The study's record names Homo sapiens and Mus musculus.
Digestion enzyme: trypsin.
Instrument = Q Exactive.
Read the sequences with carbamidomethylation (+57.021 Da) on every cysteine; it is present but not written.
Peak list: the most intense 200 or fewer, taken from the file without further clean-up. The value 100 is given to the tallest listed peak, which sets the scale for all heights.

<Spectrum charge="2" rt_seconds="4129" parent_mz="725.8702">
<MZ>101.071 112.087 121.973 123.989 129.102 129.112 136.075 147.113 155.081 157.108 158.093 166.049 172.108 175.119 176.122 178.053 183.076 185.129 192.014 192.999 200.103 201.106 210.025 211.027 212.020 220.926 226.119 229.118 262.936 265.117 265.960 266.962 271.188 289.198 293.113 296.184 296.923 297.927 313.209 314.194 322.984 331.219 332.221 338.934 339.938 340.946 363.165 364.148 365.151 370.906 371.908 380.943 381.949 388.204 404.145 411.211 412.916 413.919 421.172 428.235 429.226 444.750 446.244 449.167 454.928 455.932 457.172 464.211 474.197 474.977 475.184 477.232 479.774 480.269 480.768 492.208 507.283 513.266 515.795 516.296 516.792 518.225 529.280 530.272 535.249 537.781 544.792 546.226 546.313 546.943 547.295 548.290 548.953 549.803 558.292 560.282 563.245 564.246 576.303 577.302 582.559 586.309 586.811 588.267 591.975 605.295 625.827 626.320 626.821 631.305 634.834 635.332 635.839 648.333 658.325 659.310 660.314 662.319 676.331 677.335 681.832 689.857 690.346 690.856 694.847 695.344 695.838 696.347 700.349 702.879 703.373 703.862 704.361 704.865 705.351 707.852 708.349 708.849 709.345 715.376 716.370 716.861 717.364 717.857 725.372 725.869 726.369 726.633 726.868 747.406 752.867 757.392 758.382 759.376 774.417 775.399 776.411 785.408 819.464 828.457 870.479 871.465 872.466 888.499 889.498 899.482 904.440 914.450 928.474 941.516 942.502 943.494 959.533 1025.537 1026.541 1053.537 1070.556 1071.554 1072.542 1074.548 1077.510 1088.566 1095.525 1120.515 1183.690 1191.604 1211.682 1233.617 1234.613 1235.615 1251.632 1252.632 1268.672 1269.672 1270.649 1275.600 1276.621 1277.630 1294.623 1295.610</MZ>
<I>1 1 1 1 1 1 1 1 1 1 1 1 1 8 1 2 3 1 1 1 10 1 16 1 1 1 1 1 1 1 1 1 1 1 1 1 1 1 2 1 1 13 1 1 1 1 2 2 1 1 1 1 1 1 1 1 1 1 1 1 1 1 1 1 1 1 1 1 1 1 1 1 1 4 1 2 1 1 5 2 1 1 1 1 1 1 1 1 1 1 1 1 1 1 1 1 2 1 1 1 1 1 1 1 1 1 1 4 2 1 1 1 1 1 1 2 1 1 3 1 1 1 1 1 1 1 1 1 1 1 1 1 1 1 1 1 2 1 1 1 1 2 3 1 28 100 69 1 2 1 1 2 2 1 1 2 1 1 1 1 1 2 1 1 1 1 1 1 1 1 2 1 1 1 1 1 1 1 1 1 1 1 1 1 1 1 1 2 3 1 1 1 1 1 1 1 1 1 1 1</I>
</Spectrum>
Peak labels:
  175.119 y1+
  331.219 y2+
  446.244 y3+
  547.295 y4+
  388.204 y6++
  888.499 y7+
  444.750 y7++
  959.533 y8+
  480.269 y8++
  1088.566 y9+
  544.792 y9++
  1251.632 y10+
  626.320 y10++
  690.346 y11++
  200.103 b2+
  363.165 b3+
  492.208 b4+
  563.245 b5+
  676.331 b6+
  775.399 b7+
  904.440 b8+
  1120.515 b10+
  1276.621 b11+
  157.108 y1-H2O+
  158.093 y1-NH3+
  313.209 y2-H2O+
  314.194 y2-NH3+
  428.235 y3-H2O+
  429.226 y3-NH3+
  529.280 y4-H2O+
  530.272 y4-NH3+
  870.479 y7-H2O+
  871.465 y7-NH3+
  941.516 y8-H2O+
  942.502 y8-NH3+
  1070.556 y9-H2O+
  1071.554 y9-NH3+
  1233.617 y10-H2O+
  1234.613 y10-NH3+
  681.832 y11-NH3++
  183.076 b2-NH3+
  474.197 b4-H2O+
  475.184 b4-NH3+
  546.226 b5-NH3+
  658.325 b6-H2O+
  659.310 b6-NH3+
  757.392 b7-H2O+
  758.382 b7-NH3+
  172.108 a2+
  464.211 a4+
  535.249 a5+
  648.333 a6+
  747.406 a7+
  716.861 precursor-H2O++
  717.364 precursor-NH3++
  725.869 precursor++
  185.129 AL internal
  229.118 VE internal
  265.117 YE-CO internal
  293.113 YE internal
  364.148 YEA internal
  421.172 QYE internal
  477.232 YEAL internal
  101.071 imm(Q)
  112.087 imm(R-NH3)
  129.112 imm(R)
  136.075 imm(Y)
  176.122 y1+ isotope
  201.106 b2+ isotope
  332.221 y2+ isotope
  365.151 YEA internal isotope
  480.768 y8++ isotope
  564.246 b5+ isotope
  626.821 y10++ isotope
  660.314 b6-NH3+ isotope
  677.335 b6+ isotope
  726.369 precursor++ isotope
  726.868 precursor++ 2nd isotope
  872.466 y7-NH3+ isotope
  889.498 y7+ isotope
  1235.615 y10-NH3+ isotope
  1252.632 y10+ isotope
  1277.630 b11+ isotope
Leading candidate: AQYEALVETN[Deamidated]RR (secure, 99%)
Mods: deamidation on N10
Chemical formula: C61H99N19O22
Monoisotopic mass: 1449.7212 Da
Precursor mass error: +3.2 ppm
Cleavages seen: 11 of 11
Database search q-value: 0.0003
Order not fixed by the main ion series: none